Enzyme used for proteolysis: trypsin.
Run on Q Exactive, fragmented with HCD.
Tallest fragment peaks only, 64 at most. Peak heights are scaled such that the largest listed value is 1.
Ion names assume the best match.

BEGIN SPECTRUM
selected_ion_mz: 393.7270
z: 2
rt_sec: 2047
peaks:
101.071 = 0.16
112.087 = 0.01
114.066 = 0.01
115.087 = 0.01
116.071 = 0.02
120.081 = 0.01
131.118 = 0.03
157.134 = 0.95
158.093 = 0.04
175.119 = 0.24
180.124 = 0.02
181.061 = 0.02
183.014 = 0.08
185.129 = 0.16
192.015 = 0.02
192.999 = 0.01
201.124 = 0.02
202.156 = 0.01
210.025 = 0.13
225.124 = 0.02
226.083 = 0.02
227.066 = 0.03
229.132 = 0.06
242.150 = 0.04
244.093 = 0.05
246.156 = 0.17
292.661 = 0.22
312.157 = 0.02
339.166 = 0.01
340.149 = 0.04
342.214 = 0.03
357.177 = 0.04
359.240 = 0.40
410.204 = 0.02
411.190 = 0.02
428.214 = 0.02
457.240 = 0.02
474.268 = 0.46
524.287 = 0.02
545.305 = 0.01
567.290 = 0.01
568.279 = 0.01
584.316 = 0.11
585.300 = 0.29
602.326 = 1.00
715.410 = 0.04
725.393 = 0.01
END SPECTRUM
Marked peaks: {"y1": 175.119, "y2": 246.156, "y3": 359.240, "y4": 474.268, "y5": 602.326, "y6": 715.410, "b2": 185.129, "b4": 428.214, "y1-NH3": 158.093, "y2-NH3": 229.132, "y3-NH3": 342.214, "y4-NH3": 457.240, "y5-H2O": 584.316, "y5-NH3": 585.300, "y5-H2O^2+": 292.661, "b4-H2O": 410.204, "b4-NH3": 411.190, "a2": 157.134, "internal LQ": 242.150, "internal QD": 244.093, "internal LQD": 357.177, "Imm-Q": 101.071, "Imm-R-NH3": 112.087}
Possible identities:
#1 ALQDLAR 0.85
#2 ALQDIAR 0.15
These differ only by I and L, which have the same mass.
Modified residues: none | Mass error: -0.1 ppm | Backbone bonds with an ion: 6 of 6 | Organism: Homo sapiens | Neutral mass: 785.439 Da | Order not fixed by the main ion series: none